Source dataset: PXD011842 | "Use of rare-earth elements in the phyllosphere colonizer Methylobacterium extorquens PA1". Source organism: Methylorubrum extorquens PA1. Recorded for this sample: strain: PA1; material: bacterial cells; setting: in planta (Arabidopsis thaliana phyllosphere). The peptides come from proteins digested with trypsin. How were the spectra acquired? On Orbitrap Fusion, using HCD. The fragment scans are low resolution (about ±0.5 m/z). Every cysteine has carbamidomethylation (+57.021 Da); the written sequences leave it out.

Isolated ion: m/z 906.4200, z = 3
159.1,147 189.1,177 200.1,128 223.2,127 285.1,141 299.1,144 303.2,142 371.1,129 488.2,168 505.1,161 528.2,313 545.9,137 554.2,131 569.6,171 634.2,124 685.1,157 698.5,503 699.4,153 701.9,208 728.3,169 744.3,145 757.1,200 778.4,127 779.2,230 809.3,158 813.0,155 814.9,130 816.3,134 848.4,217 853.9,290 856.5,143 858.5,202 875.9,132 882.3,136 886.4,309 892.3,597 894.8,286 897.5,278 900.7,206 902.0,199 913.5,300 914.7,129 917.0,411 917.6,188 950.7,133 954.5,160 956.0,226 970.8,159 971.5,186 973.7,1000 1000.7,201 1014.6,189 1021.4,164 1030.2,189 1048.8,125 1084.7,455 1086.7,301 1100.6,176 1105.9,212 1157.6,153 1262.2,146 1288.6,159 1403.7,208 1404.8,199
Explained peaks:
mz,ion
973.7,y19^2
698.5,y8
917.0,y18^2
528.2,b6-18
1086.7,y21^2
913.5,y10
853.9,y26^3
900.7,parent-18^3
1030.2,y20^2
1014.6,y11
488.2,y6
813.0,y16^2
699.4,y8 iso1
159.1,b1
744.3,b21^3 or a8
303.2,y3
285.1,y3-18
634.2,y13^2
Peptide matches:
  (+43.01)-DGDGSALIIHANEDDHTSQPIGGAGAR	toss-up, 50%